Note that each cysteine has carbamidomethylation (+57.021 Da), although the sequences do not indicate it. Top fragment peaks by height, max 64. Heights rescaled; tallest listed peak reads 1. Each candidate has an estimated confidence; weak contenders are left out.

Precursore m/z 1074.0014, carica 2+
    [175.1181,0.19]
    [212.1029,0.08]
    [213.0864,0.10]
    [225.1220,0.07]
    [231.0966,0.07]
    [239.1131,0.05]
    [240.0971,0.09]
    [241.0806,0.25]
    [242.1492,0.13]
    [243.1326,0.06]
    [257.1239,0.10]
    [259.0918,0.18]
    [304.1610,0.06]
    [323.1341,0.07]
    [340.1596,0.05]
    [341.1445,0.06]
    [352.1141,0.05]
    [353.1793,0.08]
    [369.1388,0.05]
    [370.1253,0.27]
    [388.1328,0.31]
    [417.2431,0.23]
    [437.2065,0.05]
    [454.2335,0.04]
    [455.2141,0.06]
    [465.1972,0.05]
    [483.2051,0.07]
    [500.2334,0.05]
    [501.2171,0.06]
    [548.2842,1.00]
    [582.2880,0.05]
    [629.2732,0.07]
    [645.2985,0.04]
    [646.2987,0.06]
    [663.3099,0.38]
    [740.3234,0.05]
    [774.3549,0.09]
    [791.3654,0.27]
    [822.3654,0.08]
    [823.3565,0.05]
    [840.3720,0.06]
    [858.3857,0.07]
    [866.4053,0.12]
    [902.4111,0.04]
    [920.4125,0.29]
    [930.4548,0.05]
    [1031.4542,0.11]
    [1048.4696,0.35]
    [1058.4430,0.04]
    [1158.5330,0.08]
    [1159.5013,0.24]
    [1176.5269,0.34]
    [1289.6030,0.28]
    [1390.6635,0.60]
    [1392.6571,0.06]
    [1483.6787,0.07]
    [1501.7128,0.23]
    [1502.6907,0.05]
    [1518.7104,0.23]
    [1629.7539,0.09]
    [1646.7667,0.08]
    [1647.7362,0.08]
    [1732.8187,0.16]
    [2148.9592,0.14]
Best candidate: EEELQQTLQQEQN[+0.9840]MLER
How sure: 99%
Not ruled out: n/a
Precursor mass error: +1.6 ppm; Explained intensity: 78%; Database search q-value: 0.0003; Species: Rattus norvegicus; Observed mass: 2145.988 Da
Assignments:
- y1, 175.1181
- internal EL-H2O, 225.1220
- a2, 231.0966
- b2-H2O, 241.0806
- internal LQ, 242.1492
- internal EL, 243.1326
- internal QQ, 257.1239
- b2, 259.0918
- y2, 304.1610
- b3-H2O, 370.1253
- b3, 388.1328
- y3, 417.2431
- b4-H2O, 483.2051
- internal EELQ, 500.2334
- b4, 501.2171
- y4, 548.2842
- b5, 629.2732
- y10^2, 645.2985
- y5, 663.3099
- y6-NH3, 774.3549
- y6, 791.3654
- b7-H2O, 840.3720
- b7, 858.3857
- y7-H2O, 902.4111
- y7, 920.4125
- y8-NH3, 1031.4542
- y8, 1048.4696
- y9-H2O, 1158.5330
- y9-NH3, 1159.5013
- y9, 1176.5269
- y10, 1289.6030
- y11, 1390.6635
- y12-NH3, 1501.7128
- y12, 1518.7104
- y13-NH3, 1629.7539
- y13, 1646.7667

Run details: Organism: Rattus norvegicus. Protein digestion was performed with trypsin. Instrument | Q Exactive. The peak lists were processed by MaxQuant, which moves fragments of known charge to their 1+ m/z.